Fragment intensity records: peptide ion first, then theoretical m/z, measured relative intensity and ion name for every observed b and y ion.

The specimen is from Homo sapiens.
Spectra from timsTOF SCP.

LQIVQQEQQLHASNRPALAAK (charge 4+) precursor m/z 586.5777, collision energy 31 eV
218.150 75 y2
355.234 59 b3
402.271 59 y4
499.791 74 y10++
568.320 77 y11++
582.361 48 b5
624.862 100 y12++
688.891 49 y13++
809.421 98 b14++
817.442 90 y15++
881.471 63 y16++
927.537 7 y9
945.501 61 y17++
998.574 21 y10
1135.633 59 y11

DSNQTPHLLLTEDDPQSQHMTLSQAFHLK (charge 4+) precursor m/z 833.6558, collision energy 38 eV
260.197 72 y2
317.109 41 b3
397.256 54 y3
415.730 100 y7++
445.168 50 b4
447.209 90 b8++
503.751 95 b9++
544.324 67 y4
546.215 44 b5
560.293 7 b10++
732.852 70 b13++
764.390 6 y13++
780.327 35 b7
790.365 62 b14++
828.420 32 y14++
830.452 29 y7
876.946 91 y15++
893.411 37 b8
934.460 64 y16++
991.973 61 y17++
1006.495 58 b9
1056.494 55 y18++
1107.018 46 y19++
1119.579 44 b10

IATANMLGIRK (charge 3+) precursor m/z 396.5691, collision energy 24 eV
303.214 54 y2
416.298 64 y3
473.319 88 y4
502.289 100 y9++
586.404 46 y5
715.381 56 b7
717.444 33 y6
772.402 79 b8
831.487 79 y7
885.486 27 b9
902.524 44 y8

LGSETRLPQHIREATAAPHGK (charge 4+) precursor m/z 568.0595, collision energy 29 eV
258.145 72 b3
427.740 79 b8++
438.246 88 y4
509.283 43 y5
560.299 64 b10++
575.820 55 y11++
644.336 46 b6
644.349 100 y12++
681.368 73 y7
845.455 98 b15++
982.532 29 b9
1078.570 60 y20++

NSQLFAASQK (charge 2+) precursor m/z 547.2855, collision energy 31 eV
275.171 22 y2
330.141 71 b3
362.203 32 y3
433.241 60 y4
443.225 49 b4
504.278 52 y5
651.346 100 y6
661.330 52 b6
732.367 6 b7
764.430 38 y7
892.489 47 y8
979.521 46 y9

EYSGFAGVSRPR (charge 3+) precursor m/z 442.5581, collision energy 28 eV
336.201 94 y6++
371.720 59 y7++
473.764 100 y9++
515.305 83 y4
517.281 100 y10++
598.812 78 y11++
671.395 34 y6

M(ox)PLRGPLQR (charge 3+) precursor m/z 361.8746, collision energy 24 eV
286.155 35 b5++
303.178 55 y2
363.722 100 y6++
416.262 47 y3
420.264 74 y7++
468.791 95 y8++
513.314 38 y4
570.336 75 y5

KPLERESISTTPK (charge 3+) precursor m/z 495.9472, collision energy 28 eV
226.155 25 b2
244.166 31 y2
345.213 38 y3
420.732 40 b7++
509.780 53 y9++
533.293 36 y5
571.314 52 b10++
574.301 49 y10++
621.838 47 b11++
630.843 60 y11++
670.364 53 b12++
679.370 100 y12++
840.457 4 b7

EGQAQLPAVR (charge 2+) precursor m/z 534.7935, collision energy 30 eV
274.187 35 y2
315.130 41 b3
345.224 23 y3
386.167 36 b4
442.277 100 y4
514.226 41 b5
555.361 48 y5
627.310 27 b6
683.420 62 y6
754.457 42 y7
882.516 33 y8
939.537 33 y9

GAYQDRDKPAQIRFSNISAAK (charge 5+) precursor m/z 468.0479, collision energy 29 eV
289.187 61 y3
292.129 71 b3
376.219 39 y4
489.303 30 y5
551.767 81 b10++
553.819 38 y10++
617.849 65 y11++
653.367 65 y12++
690.378 36 y7
701.894 80 y13++
765.941 42 y14++
837.446 46 y8
924.461 100 b16++
934.438 34 b8
993.548 60 y9

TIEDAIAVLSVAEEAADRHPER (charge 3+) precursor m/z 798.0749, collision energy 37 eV
215.139 50 b2
459.209 40 b4
530.246 52 b5
538.273 36 y4
640.803 55 y11++
643.330 24 b6
690.337 58 y12++
694.374 27 y5
714.367 22 b7
733.853 4 y13++
790.395 49 y14++
809.401 15 y6
813.435 53 b8
839.929 71 y15++
875.448 100 y16++
926.519 17 b9
931.990 57 y17++
967.508 37 y18++
1025.022 54 y19++
1089.543 58 y20++